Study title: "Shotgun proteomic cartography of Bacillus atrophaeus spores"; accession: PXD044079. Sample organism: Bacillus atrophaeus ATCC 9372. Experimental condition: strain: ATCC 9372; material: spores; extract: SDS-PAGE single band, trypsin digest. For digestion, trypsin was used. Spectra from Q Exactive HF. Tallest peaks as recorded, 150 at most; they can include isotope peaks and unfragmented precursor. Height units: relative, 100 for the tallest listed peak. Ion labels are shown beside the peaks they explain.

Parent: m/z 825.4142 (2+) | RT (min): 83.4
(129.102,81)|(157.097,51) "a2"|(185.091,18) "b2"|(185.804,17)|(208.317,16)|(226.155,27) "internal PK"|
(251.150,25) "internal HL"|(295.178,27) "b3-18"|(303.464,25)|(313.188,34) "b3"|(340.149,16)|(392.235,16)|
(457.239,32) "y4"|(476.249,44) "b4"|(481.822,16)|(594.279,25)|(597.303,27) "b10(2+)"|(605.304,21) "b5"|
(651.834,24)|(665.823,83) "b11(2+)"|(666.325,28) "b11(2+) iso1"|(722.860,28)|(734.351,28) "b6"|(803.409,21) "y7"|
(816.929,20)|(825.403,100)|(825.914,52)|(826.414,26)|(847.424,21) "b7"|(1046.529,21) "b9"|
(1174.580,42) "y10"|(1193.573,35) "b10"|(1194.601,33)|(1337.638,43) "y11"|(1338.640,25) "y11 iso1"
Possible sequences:
1. SPKYEEIAQFHLST: firm, 99%
Modifications: none; Monoisotopic mass: 1648.8097 Da; Error: +2.5 ppm; Share of listed intensity explained: 57%; Backbone bonds with an ion: 9 of 13; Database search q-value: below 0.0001; Order not shown by the fragments: S1-P2, A8-Q9, L12-T14